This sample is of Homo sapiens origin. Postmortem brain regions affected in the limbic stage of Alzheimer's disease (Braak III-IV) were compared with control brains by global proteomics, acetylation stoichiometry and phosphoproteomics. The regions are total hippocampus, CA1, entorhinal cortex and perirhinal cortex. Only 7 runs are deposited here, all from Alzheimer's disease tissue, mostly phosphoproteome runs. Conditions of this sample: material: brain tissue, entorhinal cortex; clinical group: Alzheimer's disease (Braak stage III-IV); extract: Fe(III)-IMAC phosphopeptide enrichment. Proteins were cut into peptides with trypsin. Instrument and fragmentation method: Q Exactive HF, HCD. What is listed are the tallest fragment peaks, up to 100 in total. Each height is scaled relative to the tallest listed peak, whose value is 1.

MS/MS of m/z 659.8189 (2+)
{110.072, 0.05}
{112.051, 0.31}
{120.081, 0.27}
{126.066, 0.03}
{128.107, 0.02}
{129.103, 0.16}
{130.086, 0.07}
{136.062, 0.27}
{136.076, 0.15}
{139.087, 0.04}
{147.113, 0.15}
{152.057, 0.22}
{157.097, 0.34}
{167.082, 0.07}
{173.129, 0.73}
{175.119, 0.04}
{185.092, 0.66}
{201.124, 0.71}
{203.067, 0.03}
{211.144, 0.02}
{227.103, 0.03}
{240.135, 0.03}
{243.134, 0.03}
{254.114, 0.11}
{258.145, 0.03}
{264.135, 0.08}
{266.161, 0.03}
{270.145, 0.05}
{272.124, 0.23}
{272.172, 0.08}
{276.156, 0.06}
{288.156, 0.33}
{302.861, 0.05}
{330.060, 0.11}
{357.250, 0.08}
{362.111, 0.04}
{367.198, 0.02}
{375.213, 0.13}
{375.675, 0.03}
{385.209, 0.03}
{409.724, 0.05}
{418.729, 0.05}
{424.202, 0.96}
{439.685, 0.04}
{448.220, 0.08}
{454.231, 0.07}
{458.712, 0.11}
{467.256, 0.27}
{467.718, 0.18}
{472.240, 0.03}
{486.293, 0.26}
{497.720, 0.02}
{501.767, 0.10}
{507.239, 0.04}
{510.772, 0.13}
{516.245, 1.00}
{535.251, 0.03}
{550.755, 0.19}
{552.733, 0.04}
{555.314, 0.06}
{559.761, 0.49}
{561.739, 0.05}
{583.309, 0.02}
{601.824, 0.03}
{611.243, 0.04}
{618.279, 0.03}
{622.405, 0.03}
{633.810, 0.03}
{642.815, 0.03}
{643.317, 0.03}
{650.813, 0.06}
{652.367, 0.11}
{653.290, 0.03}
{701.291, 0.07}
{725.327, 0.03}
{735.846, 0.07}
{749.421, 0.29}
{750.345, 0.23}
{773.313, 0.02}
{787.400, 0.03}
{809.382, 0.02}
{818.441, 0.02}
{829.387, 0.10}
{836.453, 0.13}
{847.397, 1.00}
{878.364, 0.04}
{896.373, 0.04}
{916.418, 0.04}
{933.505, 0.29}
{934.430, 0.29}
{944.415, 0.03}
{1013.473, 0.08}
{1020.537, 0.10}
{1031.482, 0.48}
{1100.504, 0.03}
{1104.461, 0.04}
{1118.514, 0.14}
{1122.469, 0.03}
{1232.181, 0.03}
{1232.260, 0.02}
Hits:
- SLSPSPPS(+79.97)PLEK | 99%
PTMs: phosphorylation on S8 | Molecular formula: C55H92N13O22P | Cleavages seen: 9 of 11 | From protein: Microtubule-associated protein 1B (MAP1B, P46821) | Species: Homo sapiens | Observed mass: 1317.623 Da | Specificity: one end was not made by the enzyme | Order not fixed by the main ion series: S1-L2, P9-L10
Matched peaks: 129.103 (y1-H2O), 130.086 (y1-NH3), 147.113 (y1), 157.097 (internal-SP-CO), 167.082 (internal-SP-H2O), 173.129 (a2), 185.092 (internal-SP), 201.124 (b2), 211.144 (internal-PL), 243.134 (internal-LE), 254.114 (internal-SPS-H2O), 258.145 (y2-H2O), 270.145 (b3-H2O), 272.124 (internal-SPS), 276.156 (y2), 288.156 (b3), 362.111 (internal-PPS(+79.97)), 367.198 (b4-H2O), 375.213 (y7-H3PO4²⁺), 375.675 (y6²⁺), 385.209 (b4), 418.729 (y8-H3PO4²⁺), 424.202 (y7²⁺), 454.231 (b5-H2O), 458.712 (y8-H2O²⁺), 467.256 (y9-H3PO4²⁺), 467.718 (y8²⁺), 472.240 (b5), 486.293 (y4), 507.239 (y9-H2O²⁺), 510.772 (y10-H3PO4²⁺), 516.245 (y9²⁺), 550.755 (y10-H2O²⁺), 555.314 (y5-H3PO4), 559.761 (y10²⁺), 650.813 (precursor-H2O²⁺), 652.367 (y6-H3PO4), 653.290 (y5), 701.291 (internal-PPS(+79.97)PLE), 749.421 (y7-H3PO4), 750.345 (y6), 829.387 (y7-H2O), 836.453 (y8-H3PO4), 847.397 (y7), 916.418 (y8-H2O), 933.505 (y9-H3PO4), 934.430 (y8), 1013.473 (y9-H2O), 1020.537 (y10-H3PO4), 1031.482 (y9), 1100.504 (y10-H2O), 1118.514 (y10)